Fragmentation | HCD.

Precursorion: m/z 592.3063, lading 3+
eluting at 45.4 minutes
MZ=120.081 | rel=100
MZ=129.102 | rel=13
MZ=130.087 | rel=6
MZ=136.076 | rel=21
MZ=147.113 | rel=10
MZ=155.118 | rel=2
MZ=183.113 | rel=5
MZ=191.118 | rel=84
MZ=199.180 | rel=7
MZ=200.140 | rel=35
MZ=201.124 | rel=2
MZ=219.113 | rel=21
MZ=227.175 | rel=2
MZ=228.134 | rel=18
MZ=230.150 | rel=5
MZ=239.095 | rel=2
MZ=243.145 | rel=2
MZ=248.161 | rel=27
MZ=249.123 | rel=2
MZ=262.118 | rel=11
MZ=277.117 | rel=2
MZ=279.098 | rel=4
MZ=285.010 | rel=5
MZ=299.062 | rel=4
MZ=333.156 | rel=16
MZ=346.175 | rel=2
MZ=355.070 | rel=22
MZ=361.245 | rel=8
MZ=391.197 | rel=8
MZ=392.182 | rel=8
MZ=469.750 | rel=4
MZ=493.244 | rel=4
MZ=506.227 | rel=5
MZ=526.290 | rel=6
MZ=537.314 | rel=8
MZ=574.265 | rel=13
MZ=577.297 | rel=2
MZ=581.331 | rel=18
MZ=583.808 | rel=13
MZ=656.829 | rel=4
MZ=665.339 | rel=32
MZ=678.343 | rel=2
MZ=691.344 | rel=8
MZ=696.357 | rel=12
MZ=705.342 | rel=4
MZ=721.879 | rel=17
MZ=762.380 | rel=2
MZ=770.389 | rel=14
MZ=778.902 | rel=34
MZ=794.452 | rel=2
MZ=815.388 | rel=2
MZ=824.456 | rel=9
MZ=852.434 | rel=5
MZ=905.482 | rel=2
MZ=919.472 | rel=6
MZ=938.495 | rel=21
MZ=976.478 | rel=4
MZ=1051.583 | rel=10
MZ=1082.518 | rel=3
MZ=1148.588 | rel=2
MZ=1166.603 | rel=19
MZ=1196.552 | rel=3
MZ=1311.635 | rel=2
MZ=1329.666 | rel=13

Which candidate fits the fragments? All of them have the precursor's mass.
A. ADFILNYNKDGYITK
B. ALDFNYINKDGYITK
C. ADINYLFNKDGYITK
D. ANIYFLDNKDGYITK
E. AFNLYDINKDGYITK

The answer is E, AFNLYDINKDGYITK. The b and y ions that match come to 9 for A, 11 for B, 9 for C, 11 for D and 19 for E.

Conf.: 99%
Labelled peaks:
ion	m/z
imm(F)	120.081
y1-18	129.102
y1-17	130.087
imm(Y)	136.076
y1	147.113
a2	191.118
NL-28 internal	200.140
b2	219.113
NL internal	228.134
y2-18	230.150
NK internal	243.145
y2	248.161
FN internal	262.118
YD internal	279.098
b3	333.156
y3	361.245
NLY internal	391.197
LYD internal	392.182
y8^2	469.750
NLYD internal	506.227
y9^2	526.290
y5	581.331
y10^2	583.808
y11-17^2	656.829
y11^2	665.339
y6-18	678.343
y6	696.357
y12^2	721.879
y13-17^2	770.389
y13^2	778.902
y7	824.456
y14^2	852.434
y8	938.495
y9	1051.583
y10-18	1148.588
y10	1166.603
y11	1329.666